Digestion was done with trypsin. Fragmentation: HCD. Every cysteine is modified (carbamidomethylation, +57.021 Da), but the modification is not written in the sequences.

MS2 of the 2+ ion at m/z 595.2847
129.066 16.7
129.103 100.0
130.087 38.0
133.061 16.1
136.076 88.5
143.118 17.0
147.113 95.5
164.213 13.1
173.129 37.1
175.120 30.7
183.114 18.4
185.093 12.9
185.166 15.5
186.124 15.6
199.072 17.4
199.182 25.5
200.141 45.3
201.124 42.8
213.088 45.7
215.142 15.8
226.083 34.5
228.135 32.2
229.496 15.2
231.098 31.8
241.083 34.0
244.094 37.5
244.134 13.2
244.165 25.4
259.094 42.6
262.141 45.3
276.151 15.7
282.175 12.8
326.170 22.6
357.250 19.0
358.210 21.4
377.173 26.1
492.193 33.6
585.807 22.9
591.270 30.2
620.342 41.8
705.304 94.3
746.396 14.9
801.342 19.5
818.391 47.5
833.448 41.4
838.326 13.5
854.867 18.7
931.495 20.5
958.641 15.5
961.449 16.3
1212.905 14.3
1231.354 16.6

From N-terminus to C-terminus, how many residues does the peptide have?
10 residues in total.

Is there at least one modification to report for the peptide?
No, none.

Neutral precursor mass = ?
1188.555 Da [(m/z − 1.00728) × 2].

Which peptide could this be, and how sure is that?
EELLNVDDDK, confident, 99%

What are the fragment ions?
y1-H2O 129.10
y1-NH3 130.09
y1 147.11
a2 231.10
b2-H2O 241.08
y2-H2O 244.13
b2 259.09
y2 262.14
y3 377.17
y4 492.19
y5 591.27
y6 705.30
y7 818.39